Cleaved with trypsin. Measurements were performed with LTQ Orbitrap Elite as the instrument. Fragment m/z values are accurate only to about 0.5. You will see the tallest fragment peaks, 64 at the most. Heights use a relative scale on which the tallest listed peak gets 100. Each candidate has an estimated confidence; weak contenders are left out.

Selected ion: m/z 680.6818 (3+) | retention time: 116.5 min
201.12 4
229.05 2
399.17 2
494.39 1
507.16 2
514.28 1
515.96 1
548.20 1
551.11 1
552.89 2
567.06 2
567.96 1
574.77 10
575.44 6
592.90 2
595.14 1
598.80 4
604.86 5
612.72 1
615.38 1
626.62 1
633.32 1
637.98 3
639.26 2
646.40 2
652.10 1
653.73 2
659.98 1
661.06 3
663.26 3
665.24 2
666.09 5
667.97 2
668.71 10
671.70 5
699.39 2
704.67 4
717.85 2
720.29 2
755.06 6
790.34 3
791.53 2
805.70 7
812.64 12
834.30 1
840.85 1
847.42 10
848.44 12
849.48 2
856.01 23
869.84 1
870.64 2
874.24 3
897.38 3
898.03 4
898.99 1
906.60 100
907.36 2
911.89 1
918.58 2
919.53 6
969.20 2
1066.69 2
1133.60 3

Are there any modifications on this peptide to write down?
The answer is no.

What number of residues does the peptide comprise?
19 residues in total.

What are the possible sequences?
DITSDTSGDYRNALLSLAK (0.99)

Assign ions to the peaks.
906.60 y17^2+
856.01 y16^2+
812.64 y15^2+
574.77 y10^2+
755.06 y14^2+
604.86 y17^3+
704.67 y13^2+
874.24 b9-18
663.26 b12^2+
661.06 y12^2+
229.05 b2

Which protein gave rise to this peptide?
Annexin (A0A8C0Q5K3), residues 189 to 207; the same sequence is also encoded elsewhere (other genes: 1).

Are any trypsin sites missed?
The chain stayed uncut after R11, which makes 1.

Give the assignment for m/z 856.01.
m/z 856.01 is due to y16^2+, that is, the last 16 residues (SDTSGDYRNALLSLAK), charge 2+.